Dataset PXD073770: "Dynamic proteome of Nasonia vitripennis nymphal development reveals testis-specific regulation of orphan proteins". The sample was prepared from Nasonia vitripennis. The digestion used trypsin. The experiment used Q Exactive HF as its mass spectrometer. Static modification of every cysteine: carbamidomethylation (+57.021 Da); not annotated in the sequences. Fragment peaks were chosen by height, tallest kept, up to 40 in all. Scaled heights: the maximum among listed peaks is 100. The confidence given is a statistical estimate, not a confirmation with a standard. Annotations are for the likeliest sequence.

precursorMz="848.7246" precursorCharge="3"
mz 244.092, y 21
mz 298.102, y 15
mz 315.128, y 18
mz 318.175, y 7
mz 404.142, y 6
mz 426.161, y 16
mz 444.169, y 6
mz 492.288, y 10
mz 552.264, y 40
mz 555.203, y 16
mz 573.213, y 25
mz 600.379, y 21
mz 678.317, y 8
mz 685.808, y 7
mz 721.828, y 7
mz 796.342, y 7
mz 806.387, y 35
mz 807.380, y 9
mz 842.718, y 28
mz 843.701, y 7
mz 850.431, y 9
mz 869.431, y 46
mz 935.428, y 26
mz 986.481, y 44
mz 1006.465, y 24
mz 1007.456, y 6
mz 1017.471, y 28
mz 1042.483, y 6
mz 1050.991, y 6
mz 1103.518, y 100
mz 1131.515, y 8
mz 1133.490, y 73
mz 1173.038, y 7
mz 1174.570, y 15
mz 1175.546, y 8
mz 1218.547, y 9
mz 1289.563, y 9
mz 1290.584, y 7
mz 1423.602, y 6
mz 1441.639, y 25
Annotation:
y8 806.387
y9 935.428
y10 1006.465
y11 1103.518
y11(2+) 552.264
y12 1174.570
y13 1289.563
y19(2+) 986.481
y20(2+) 1050.991
b4 444.169
b5 573.213
b12(2+) 685.808
b13 1441.639
y20-NH3(2+) 1042.483
b3-H2O 298.102
b4-H2O 426.161
b5-H2O 555.203
precursor-H2O(3+) 842.718
internal DQ 244.092
internal ADQ 315.128
Peptide matches:
1) EADQEPEKEKADAPAEGEEGSTVK (0.90)
Modifications: none | Elemental formula: C104H166N28O46 | Calculated monoisotopic mass: 2543.1511 Da | Intensity explained: 63% | Cleavages seen: 8 of 23 | Residues the ladder does not order: E1-Q4, P6-A11, G17-K24